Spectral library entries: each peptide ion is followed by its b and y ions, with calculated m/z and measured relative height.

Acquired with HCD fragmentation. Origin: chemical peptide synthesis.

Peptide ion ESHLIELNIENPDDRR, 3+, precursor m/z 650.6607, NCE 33
[166.114,2261] <y2++>
[175.119,2385] <y1>
[217.082,1323] <b2>
[223.627,878] <y3++>
[329.667,693] <y5++>
[331.220,1804] <y2>
[354.141,2776] <b3>
[386.688,1221] <y6++>
[446.247,503] <y3>
[451.210,267] <y7++>
[467.225,1149] <b4>
[507.752,158] <y8++>
[564.773,607] <y9++>
[580.309,497] <b5>
[621.315,2209] <y10++>
[658.327,392] <y5>
[685.837,3599] <y11++>
[695.354,183] <b12++>
[709.352,281] <b6>
[742.379,10000] <y12++>
[772.370,365] <y6>
[798.921,7861] <y13++>
[822.436,190] <b7>
[867.450,491] <y14++>
[901.412,190] <y7>
[910.966,174] <y15++>
[936.479,408] <b8>

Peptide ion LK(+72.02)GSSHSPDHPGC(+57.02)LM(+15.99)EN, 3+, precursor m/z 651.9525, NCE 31
[133.061,10000] <y1>
[186.118,330] <b3++>
[262.103,2375] <y2>
[314.207,4253] <b2>
[341.680,967] <b6++>
[371.229,1886] <b3>
[385.196,1512] <b7++>
[409.139,1437] <y3>
[559.765,464] <b10++>
[682.352,1499] <b6>
[769.384,1234] <b7>
[773.359,412] <b14++>
[792.314,828] <y14++>
[981.464,1049] <b9>
[1118.522,2430] <b10>
[1272.498,248] <y11>

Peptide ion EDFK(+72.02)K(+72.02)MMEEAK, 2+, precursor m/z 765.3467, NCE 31
[147.113,7622] <y1>
[218.150,5210] <y2>
[245.077,4087] <b2>
[392.145,3762] <b3>
[462.213,1344] <b6++>
[476.235,4355] <y4>
[569.778,2913] <y8++>
[592.254,2266] <b8++>
[592.261,2266] <b4>
[607.276,4375] <y5>
[643.312,1768] <y9++>
[700.825,71] <y10++>
[738.316,9302] <y6>
[792.377,758] <b5>
[938.432,10000] <y7>
[1054.458,84] <b7>
[1138.548,3511] <y8>
[1285.617,1311] <y9>

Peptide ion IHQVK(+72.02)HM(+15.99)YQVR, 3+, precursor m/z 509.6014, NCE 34
[175.119,4426] <y1>
[251.150,10000] <b2>
[379.209,3196] <b3>
[402.246,1649] <y3>
[408.230,1143] <b6++>
[425.205,3342] <y6++>
[525.263,1432] <y7++>
[565.309,7583] <y4>
[574.798,2090] <y8++>
[638.827,2097] <y9++>
[707.356,1847] <y10++>
[712.345,3044] <y5>
[849.404,1508] <y6>

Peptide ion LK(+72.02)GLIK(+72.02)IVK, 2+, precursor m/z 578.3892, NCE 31
[147.113,2285] <y1>
[246.181,1536] <y2>
[280.194,18] <y4++>
[299.202,20] <b5++>
[314.207,4189] <b2>
[359.265,989] <y3>
[371.229,2206] <b3>
[393.278,54] <y6++>
[484.313,3318] <b4>
[521.847,2166] <y8++>
[559.381,1827] <y4>
[597.397,1201] <b5>
[672.465,1301] <y5>
[785.549,1091] <y6>
[797.513,715] <b6>
[842.571,10000] <y7>
[910.597,121] <b7>
[1042.687,1699] <y8>

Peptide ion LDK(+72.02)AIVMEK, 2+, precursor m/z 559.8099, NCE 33
[147.113,9907] <y1>
[229.118,2039] <b2>
[276.155,4575] <y2>
[310.178,714] <y5++>
[407.196,8530] <y3>
[429.234,1190] <b3>
[506.264,7729] <y4>
[619.348,10000] <y5>

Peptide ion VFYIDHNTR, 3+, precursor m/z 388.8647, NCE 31
[175.119,2277] <y1>
[247.144,1383] <b2>
[264.138,2054] <y4++>
[276.167,880] <y2>
[321.651,1898] <y5++>
[378.193,3894] <y6++>
[390.210,1621] <y3>
[459.725,8711] <y7++>
[527.268,4429] <y4>
[533.259,2979] <y8++>
[642.295,10000] <y5>
[755.379,4873] <y6>
[918.443,734] <y7>

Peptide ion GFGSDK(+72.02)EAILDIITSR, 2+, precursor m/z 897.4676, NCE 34
[175.119,5356] <y1>
[205.097,2211] <b2>
[262.119,775] <b3>
[262.151,963] <y2>
[349.151,882] <b4>
[363.199,2710] <y3>
[464.178,302] <b5>
[476.283,2715] <y4>
[589.367,5918] <y5>
[664.294,460] <b6>
[704.394,4788] <y6>
[817.478,8062] <y7>
[864.373,1024] <b8>
[930.562,6714] <y8>
[977.457,416] <b9>
[1001.599,10000] <y9>
[1130.642,7983] <y10>
[1330.758,2830] <y11>
[1445.785,2134] <y12>
[1532.784,508] <b14>
[1532.817,508] <y13>
[1589.838,566] <y14>

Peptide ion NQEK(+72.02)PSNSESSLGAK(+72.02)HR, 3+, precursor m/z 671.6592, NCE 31
[175.119,8198] <y1>
[243.109,7866] <b2>
[320.680,737] <y5++>
[372.151,6338] <b3>
[464.254,1241] <y8++>
[512.294,1004] <y3>
[572.267,1582] <b4>
[583.331,1965] <y4>
[640.353,8691] <y5>
[669.320,166] <b5>
[721.355,10000] <y13++>
[753.437,1774] <y6>
[756.352,476] <b6>
[821.413,2512] <y14++>
[840.469,1565] <y7>
[870.395,634] <b7>
[885.934,951] <y15++>
[927.501,3831] <y8>
[957.427,291] <b8>
[1056.543,460] <y9>
[1086.470,141] <b9>
[1143.575,81] <y10>
[1260.534,213] <b11>

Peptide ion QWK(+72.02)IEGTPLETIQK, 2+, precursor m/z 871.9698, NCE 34
[147.113,1711] <y1>
[275.171,3079] <y2>
[315.145,3540] <b2>
[388.255,2126] <y3>
[489.303,4509] <y4>
[515.261,5767] <b3>
[618.346,2563] <y5>
[628.345,438] <b4>
[731.430,299] <y6>
[814.409,236] <b6>
[828.483,10000] <y7>
[915.457,499] <b7>
[929.530,1180] <y8>
[986.552,5928] <y9>
[1115.594,8486] <y10>
[1228.678,7129] <y11>
[1428.794,3242] <y12>

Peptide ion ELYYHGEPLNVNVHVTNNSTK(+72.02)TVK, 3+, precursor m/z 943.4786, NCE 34
[147.113,4858] <y1>
[243.134,6182] <b2>
[347.229,4082] <y3>
[406.197,1864] <b3>
[650.846,2966] <y11++>
[706.320,1873] <b5>
[892.384,4084] <b7>
[963.511,2747] <y8>
[1064.558,10000] <y9>
[1130.588,1785] <y20++>
[1163.627,6343] <y10>
[1216.563,2893] <b10>
[1300.686,5498] <y11>
[1399.754,2615] <y12>
[1429.675,2676] <b12>
[1528.743,3899] <b13>

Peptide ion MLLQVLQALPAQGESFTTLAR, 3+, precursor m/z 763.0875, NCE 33
[175.119,1212] <y1>
[245.132,2142] <b2>
[246.156,689] <y2>
[358.216,610] <b3>
[359.240,622] <y3>
[460.288,1353] <y4>
[486.274,1172] <b4>
[555.283,132] <y10++>
[561.336,2603] <y5>
[585.343,2257] <b5>
[639.328,3120] <y12++>
[695.870,453] <y13++>
[698.427,1259] <b6>
[708.404,1980] <y6>
[795.436,4695] <y7>
[826.486,1046] <b7>
[897.523,2969] <b8>
[924.479,1940] <y8>
[981.500,9736] <y9>
[1010.607,539] <b9>
[1109.559,3579] <y10>
[1180.596,2375] <y11>
[1277.648,10000] <y12>
[1390.733,319] <y13>
[1461.770,198] <y14>

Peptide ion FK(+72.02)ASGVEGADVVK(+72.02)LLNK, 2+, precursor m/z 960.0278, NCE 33
[147.113,836] <y1>
[261.156,2725] <y2>
[348.192,10000] <b2>
[374.240,2166] <y3>
[419.229,5884] <b3>
[487.324,2556] <y4>
[506.261,776] <b4>
[563.282,517] <b5>
[662.351,656] <b6>
[687.440,3979] <y5>
[786.508,1631] <y6>
[791.393,264] <b7>
[885.577,1344] <y7>
[1000.604,1201] <y8>
[1034.479,343] <b10>
[1071.641,518] <y9>
[1128.662,2937] <y10>
[1133.547,226] <b11>
[1257.705,3494] <y11>
[1356.773,495] <y12>
[1413.795,1594] <y13>
[1500.827,2042] <y14>
[1571.864,2932] <y15>

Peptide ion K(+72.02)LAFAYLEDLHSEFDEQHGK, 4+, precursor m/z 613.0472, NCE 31
[147.113,7300] <y1>
[200.103,1177] <y5+++>
[204.134,6479] <y2>
[302.179,1727] <b5++>
[314.207,2849] <b2>
[341.193,1263] <y3>
[385.245,3601] <b3>
[440.252,553] <b7++>
[495.220,669] <y8++>
[532.313,5488] <b4>
[598.294,2231] <y5>
[603.350,2457] <b5>
[616.280,4612] <y15+++>
[721.321,2573] <y12++>
[766.413,6602] <b6>
[785.842,10000] <y13++>
[842.384,4116] <y14++>
[860.390,1213] <y7>
[879.497,952] <b7>
[959.434,2764] <y16++>
[989.432,351] <y8>
[1076.464,5742] <y9>
[1441.634,1866] <y12>